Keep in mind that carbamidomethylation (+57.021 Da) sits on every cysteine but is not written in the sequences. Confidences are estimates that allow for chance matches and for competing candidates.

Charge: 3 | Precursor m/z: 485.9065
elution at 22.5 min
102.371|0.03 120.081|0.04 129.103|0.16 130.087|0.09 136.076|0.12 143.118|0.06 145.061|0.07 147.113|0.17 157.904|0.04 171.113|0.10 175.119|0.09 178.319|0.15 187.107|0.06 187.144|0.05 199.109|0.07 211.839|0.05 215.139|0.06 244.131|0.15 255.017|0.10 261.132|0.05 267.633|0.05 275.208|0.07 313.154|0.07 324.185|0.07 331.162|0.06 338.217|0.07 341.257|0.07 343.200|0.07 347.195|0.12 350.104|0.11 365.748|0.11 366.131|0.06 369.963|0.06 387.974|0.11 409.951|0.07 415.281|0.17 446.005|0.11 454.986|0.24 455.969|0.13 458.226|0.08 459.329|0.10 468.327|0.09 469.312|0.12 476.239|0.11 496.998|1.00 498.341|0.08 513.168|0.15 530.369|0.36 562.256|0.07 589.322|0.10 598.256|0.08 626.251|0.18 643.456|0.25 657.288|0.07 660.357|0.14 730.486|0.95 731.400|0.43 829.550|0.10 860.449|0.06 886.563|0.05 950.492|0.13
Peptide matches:
#1 YSDM(ox)IVAAIQ(deam)AEK 99%
Elemental formula: C63H102N14O23S
Theoretical neutral mass: 1454.6963 Da
Error: +0.9 ppm
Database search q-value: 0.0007
Taxon: Homo sapiens
Order not fixed by the main ion series: Y1-D3, A11-E12
Ions assigned:
ion	m/z
y1-H2O	129.103
y1-NH3	130.087
imm(Y)	136.076
y1	147.113
y3	347.195
SDM(ox) internal	350.104
b3	366.131
y4-H2O	458.226
y4	476.239
b4	513.168
b5-CH4SO	562.256
y5	589.322
a5	598.256
b5	626.251
y6	660.357
y7	731.400

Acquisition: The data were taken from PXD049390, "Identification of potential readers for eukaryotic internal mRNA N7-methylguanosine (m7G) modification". Material from Homo sapiens was analysed. Sample details: strain: HepG2; material: cell lysate; extract: biotinylated RNA probe streptavidin pull-down; fraction: gel band 07. Digestion was done with trypsin. Tandem mass spectra were obtained on Orbitrap Fusion Lumos.